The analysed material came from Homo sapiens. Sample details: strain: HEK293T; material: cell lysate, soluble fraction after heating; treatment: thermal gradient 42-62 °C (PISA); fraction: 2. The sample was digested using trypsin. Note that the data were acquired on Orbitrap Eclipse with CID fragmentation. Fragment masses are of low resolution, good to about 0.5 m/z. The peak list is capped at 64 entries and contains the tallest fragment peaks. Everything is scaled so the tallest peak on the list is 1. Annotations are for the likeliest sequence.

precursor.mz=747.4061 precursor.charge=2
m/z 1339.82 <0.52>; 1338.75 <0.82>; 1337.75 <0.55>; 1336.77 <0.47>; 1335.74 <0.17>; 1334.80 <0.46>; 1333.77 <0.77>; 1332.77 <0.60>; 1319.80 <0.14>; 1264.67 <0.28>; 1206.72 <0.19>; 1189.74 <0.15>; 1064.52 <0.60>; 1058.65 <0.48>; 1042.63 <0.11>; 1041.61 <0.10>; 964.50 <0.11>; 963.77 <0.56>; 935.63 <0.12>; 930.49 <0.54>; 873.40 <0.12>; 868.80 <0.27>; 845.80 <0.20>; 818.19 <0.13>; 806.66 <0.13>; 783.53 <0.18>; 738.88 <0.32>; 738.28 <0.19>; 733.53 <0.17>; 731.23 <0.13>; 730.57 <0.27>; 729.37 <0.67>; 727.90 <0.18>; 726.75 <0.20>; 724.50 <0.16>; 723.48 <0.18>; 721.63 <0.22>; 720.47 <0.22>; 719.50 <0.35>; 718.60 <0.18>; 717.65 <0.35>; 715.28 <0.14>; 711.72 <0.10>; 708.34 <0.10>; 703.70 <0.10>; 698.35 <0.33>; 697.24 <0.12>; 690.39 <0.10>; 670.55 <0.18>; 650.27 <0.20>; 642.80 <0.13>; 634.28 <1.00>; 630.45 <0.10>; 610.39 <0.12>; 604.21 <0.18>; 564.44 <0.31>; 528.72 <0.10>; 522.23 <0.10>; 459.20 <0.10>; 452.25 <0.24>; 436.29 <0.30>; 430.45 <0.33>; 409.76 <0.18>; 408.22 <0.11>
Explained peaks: 1064.52 b7, 930.49 y9, 1058.65 y10, 430.45 y4, 738.88 precursor-H2O++, 564.44 b2, 436.29 b1, 1206.72 b9, 1319.80 b10, 873.40 y8, 935.63 b6, 408.22 a1, 1041.61 y10-NH3
Best candidate: [TMTpro]-MQGQSVEAALR (confidence 0.98)
Modified residues: a TMTpro tag on the N-terminus | Molecular formula: C56[13C]7H109N17[15N]2O20S | Precursor mass error: -1.1 ppm | Matched intensity: 21% | Backbone bonds with an ion: 7 of 10 | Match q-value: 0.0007 | Protein: NF-kappa-B essential modulator (IKBKG, Q9Y6K9) | Position in protein: 204-214 | Organism: Homo sapiens